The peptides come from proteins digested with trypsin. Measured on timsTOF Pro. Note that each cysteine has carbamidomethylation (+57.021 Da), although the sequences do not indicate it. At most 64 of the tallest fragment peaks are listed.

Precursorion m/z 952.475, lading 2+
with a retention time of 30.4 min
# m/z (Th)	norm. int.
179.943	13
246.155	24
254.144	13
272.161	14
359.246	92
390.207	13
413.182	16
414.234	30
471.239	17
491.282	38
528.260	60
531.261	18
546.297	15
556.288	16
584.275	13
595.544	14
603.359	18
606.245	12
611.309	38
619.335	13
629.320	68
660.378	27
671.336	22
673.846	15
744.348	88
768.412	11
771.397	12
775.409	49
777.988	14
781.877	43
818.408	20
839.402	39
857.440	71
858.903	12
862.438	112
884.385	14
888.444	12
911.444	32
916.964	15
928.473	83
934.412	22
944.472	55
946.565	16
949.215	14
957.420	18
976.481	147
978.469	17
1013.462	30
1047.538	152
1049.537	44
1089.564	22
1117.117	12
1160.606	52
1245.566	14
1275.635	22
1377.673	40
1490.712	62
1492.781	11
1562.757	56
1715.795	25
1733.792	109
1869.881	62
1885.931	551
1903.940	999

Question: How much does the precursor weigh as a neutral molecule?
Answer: M = (m/z − 1.00728) × 2 = 1902.935 Da.

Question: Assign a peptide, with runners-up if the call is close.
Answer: AVTAANTDLANSDGLMLAR [99%]

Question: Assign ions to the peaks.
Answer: 246.155 (y2), 272.161 (b3), 359.246 (y3), 414.234 (b5), 603.359 (y5), 611.309 (b7-H2O), 629.320 (b7), 660.378 (y6), 744.348 (b8), 775.409 (y7), 857.440 (b9), 858.903 (y17-NH3^2), 862.438 (y8), 911.444 (b10-NH3), 916.964 (y18^2), 928.473 (b10), 976.481 (y9), 1047.538 (y10), 1160.606 (y11), 1275.635 (y12), 1490.712 (y14), 1903.940 (precursor)

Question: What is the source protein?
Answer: Vacuolar protein sorting-associated protein 1 (PDIGIT_LOCUS2932, A0A9W4U4V0), residues 295 to 313.

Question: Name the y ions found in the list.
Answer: y2, y3, y5, y6, y7, y8, y9, y10, y11, y12, y14 and y18.

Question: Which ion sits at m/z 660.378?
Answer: The identity of the m/z 660.378 peak is y6: the last 6 residues (GLMLAR), charge 1+.